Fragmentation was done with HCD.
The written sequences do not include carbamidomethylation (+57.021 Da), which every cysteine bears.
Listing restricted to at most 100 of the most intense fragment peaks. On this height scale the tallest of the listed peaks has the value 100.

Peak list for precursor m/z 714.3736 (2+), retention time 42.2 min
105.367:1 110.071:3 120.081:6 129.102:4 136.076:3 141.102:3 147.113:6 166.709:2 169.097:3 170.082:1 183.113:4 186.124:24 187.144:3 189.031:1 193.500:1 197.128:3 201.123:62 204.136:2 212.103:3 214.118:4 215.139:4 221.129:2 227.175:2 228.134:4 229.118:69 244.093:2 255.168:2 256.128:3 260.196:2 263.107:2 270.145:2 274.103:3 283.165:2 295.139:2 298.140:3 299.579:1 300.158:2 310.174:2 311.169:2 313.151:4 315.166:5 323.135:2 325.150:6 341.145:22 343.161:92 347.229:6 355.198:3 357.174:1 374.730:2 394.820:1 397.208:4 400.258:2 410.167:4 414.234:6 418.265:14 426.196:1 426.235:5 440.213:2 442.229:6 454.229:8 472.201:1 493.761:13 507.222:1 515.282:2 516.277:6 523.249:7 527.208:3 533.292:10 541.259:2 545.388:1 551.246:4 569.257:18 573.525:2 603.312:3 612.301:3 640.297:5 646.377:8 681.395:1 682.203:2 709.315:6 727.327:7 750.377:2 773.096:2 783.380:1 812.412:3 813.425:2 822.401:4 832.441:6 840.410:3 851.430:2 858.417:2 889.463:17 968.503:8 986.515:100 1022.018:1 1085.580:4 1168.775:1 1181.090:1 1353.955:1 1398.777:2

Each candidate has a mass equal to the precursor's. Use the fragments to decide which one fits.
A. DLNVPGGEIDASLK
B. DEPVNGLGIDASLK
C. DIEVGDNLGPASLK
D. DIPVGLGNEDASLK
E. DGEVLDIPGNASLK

Candidate A. The b and y ions that match come to 14 for A, 6 for B, 5 for C, 6 for D and 4 for E.

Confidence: very high, 99%
Labelled peaks:
129.10  y1-H2O+
147.11  y1+
186.12  int NV-CO
197.13  int VP
201.12  a2+
212.10  int PGG
214.12  int NV
228.13  int LN
229.12  b2+
244.09  int GGE
260.20  y2+
274.10  int DAS
300.16  int GEI
311.17  int NVP
315.17  a3+
325.15  b3-H2O+
341.15  int PGGE
343.16  b3+
347.23  y3+
357.17  int GGEI
400.26  y4-H2O+
414.23  a4+
418.27  y4+
442.23  b4+
454.23  int PGGEI
493.76  y10++
515.28  y5-H2O+
533.29  y5+
569.26  int PGGEID
646.38  y6+
832.44  y8+
889.46  y9+
968.50  y10-H2O+
986.52  y10+
1085.58  y11+